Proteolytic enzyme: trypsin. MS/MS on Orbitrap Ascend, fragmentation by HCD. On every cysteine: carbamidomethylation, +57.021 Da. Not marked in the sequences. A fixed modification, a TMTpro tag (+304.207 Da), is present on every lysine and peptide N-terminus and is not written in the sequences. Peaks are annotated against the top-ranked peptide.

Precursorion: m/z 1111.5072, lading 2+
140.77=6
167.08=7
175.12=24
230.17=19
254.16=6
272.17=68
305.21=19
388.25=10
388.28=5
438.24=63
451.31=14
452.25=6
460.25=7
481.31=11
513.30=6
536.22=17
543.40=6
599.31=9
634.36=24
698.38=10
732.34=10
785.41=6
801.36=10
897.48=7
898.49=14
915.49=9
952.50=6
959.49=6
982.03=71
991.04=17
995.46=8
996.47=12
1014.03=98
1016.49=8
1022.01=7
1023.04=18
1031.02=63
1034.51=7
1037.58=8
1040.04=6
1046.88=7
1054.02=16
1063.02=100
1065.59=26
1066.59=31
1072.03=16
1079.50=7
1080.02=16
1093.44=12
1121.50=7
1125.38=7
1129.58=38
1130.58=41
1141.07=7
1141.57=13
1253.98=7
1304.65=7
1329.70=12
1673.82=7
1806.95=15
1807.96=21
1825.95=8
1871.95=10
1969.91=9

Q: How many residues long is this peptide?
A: It contains 17 residues.

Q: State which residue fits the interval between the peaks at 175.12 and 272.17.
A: The step is 97.05; proline (P) has residue mass 97.05 and matches it.

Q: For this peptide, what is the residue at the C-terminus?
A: R, that is, arginine.

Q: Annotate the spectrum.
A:
ion	m/z
y1	175.12
y2-H2O	254.16
y2	272.17
intact tag	305.21
y4-H3PO4	438.24
b1	452.25
y4	536.22
b2	599.31
y6-H3PO4	634.36
b3	698.38
y6	732.34
b4	785.41
y7-H3PO4	801.36
b7-CH4SO	952.50
b6	959.49
y9-H3PO4	995.46
b7	1016.49
y9	1093.44
b8	1129.58
b8 M+1	1130.58

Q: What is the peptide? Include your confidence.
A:
  M[+15.9949]FVSSSGLPPS[+79.9663]PVPS[+79.9663]PR (confidence 99%)

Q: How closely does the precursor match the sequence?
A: A theoretical m/z of 1111.5181 puts the error at -9.8 ppm.

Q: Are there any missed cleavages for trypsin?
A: No site was missed.